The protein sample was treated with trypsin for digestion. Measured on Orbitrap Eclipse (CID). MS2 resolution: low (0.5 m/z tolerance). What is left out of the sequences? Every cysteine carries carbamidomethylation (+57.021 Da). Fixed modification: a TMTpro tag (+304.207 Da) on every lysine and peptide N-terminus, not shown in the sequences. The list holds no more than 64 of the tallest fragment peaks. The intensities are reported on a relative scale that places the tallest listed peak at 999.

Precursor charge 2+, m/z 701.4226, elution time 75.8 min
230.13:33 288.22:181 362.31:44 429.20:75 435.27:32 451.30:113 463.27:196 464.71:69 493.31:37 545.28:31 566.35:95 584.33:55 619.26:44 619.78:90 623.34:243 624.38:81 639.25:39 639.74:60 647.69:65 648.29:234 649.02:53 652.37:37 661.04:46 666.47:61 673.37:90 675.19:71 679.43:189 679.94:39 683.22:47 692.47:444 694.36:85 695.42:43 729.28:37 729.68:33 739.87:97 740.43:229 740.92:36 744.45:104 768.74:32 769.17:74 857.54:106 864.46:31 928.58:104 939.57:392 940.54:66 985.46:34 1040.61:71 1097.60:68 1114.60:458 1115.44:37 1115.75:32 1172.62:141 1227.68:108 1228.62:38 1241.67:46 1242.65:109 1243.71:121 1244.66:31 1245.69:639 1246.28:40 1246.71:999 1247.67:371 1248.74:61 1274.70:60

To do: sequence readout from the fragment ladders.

The precursor ion (m/z 701.4226, charge 2+) has a neutral mass of 1400.831 Da.

Reading the y ions from the C-terminus, with water plus a proton (19.018) as the start:
y2 288.22: +269.20 = a gap that fits L/I + R (order open)
y(n) 545.28: +257.06 = a gap that fits A + W, or C(+57.02) + P, or E + Q, or R + T (order open)
y(n) 939.57: +394.29 = residues left unassigned
y(n) 1040.61: +101.04 = T
Going from the last y ion to the whole peptide (MH+): 361.23 = G with the terminal +304.21

From a start of one proton (1.007), the b ions read from the N-terminal end:
b1 362.31: +361.30 = G with the terminal +304.21
b2 463.27: +100.96 = T
b4 673.37: +210.10 = a gap that fits L/I + P (order open)
b5 744.45: +71.08 = A
b6 857.54: +113.09 = L/I
b7 928.58: +71.04 = A
b8 985.46: +56.88 = G
b9 1114.60: +129.14 = E
b10 1227.68: +113.08 = L/I
Mass difference, last b ion to MH+ minus H2O: 156.15 = R

Sequence with mass gaps: GT(210.10 Da)ALAGELR. I and L are not distinguished.

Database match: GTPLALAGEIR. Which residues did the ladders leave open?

The gap of 210.10 is PL, calculated 210.137.
Total: 1400.831 Da calculated, 1400.831 Da from the precursor.

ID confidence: confident, 99%
Peak annotations: 288.22: y2 | 545.28: y5 | 939.57: y9 | 1040.61: y10 | 362.31: b1 | 463.27: b2 | 673.37: b4 | 744.45: b5 | 857.54: b6 | 928.58: b7 | 985.46: b8 | 1114.60: b9 | 1227.68: b10 | 435.27: a2 | 692.47: precursor-H2O^2+ | 940.54: y9 iso1 | 1115.44: b9 iso1 | 1228.62: b10 iso1